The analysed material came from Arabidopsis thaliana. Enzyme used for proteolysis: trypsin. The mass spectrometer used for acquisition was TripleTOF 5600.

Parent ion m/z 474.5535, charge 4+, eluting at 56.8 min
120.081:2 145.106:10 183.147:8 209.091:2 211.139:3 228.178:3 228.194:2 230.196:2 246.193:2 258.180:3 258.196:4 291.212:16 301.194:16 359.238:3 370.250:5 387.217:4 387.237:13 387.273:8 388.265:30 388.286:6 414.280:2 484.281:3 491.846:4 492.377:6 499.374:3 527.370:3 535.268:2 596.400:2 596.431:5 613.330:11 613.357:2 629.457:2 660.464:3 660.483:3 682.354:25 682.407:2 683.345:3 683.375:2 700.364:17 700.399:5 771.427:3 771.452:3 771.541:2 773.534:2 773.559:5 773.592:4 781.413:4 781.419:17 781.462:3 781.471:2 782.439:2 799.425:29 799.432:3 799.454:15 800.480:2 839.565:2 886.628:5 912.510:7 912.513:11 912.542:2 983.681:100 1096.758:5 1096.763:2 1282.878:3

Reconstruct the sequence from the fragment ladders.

The precursor's neutral mass is 1894.185 Da, given m/z 474.5535 and charge 4+.

For the y series, read from the C-terminus and start from water plus a proton (19.018):
y1 291.212: +272.194 = K(+144.10)
y2 388.265: +97.053 = P
y3 660.464: +272.199 = K(+144.10)
y4 773.559: +113.095 = L/I
y5 886.628: +113.069 = L/I
y6 983.681: +97.053 = P
y7 1096.763: +113.082 = L/I
y9 1282.878: +186.115 = a gap that fits S + V (order open)
Last y ion to whole peptide (MH+): 612.31 = residues not identified by this step

Starting from a proton (1.007), the b series reads from the N-terminus:
b1 258.196: +257.189 = L/I with the terminal +144.10
b2 387.237: +129.041 = E
b3 484.281: +97.044 = P
b4 613.330: +129.049 = E
b5 700.364: +87.034 = S
b6 799.432: +99.068 = V
b7 912.513: +113.081 = L/I

The peptide comes out as [iTRAQ4plex]-LEPESVIPILK[iTRAQ4plex]PK[iTRAQ4plex], calculated mass 1894.187 Da. Note that the steps do not separate L from I.

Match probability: 0.99
Fragment annotation: 230.196 -> a1, 258.196 -> b1, 291.212 -> y1, 359.238 -> a2, 387.237 -> b2, 387.273 -> y4++, 388.265 -> y2, 484.281 -> b3, 499.374 -> internal ILK[iTRAQ4plex], 613.330 -> b4, 660.464 -> y3, 682.354 -> b5-H2O, 700.364 -> b5, 773.559 -> y4, 781.419 -> b6-H2O, 799.432 -> b6, 886.628 -> y5, 912.513 -> b7, 983.681 -> y6, 1096.763 -> y7, 1282.878 -> y9